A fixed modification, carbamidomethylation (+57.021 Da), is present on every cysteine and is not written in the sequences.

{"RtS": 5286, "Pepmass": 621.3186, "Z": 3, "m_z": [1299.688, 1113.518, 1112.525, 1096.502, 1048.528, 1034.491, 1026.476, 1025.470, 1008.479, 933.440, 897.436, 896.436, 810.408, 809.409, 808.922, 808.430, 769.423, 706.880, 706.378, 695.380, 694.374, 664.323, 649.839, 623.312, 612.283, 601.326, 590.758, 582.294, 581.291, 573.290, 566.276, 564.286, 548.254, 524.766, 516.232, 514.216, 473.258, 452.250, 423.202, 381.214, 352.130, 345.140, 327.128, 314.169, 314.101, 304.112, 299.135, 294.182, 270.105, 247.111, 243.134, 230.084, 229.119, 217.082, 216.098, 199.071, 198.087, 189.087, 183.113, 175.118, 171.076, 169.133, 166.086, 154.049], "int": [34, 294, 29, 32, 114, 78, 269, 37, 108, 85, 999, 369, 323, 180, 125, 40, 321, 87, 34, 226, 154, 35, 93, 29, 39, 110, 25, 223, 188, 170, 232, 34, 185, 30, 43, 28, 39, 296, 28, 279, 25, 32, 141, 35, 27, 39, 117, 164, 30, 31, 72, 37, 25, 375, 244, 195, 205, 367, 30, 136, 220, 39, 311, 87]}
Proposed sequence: VM[Oxidation]GFIGGTADKPAPITDR - very likely, 90%
PTMs: oxidation on M2
Monoisotopic mass: 1860.9404 Da
Error: -3.4 ppm
Backbone bonds with an ion: 6 of 17
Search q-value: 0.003
Species: Pseudomonas aeruginosa
Precursor neutral mass: 1860.934 Da
Fragment assignments:
175.118: y1
183.113: b2-CH4SO
247.111: b2
564.286: b5
601.326: y5
649.839: y13++
706.378: y14++
769.423: y7
808.430: y16++
Likely co-fragmented peptide: GASESDLEASFK, charge 2, m/z 620.79; its peaks: b3 216.098, y2 294.182, b4 345.140, y3 381.214, y4 452.250, y5 581.291, y6 694.374, y7 809.409, y8 896.436

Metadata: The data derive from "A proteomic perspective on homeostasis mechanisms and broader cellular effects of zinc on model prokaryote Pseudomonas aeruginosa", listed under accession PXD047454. Sample source (organism): Pseudomonas aeruginosa PAO1. Conditions of this sample: material: cells; medium: M9 minimal medium; time: 16 h (mid-log phase). Proteolysis was carried out with trypsin. These spectra were measured on Q Exactive.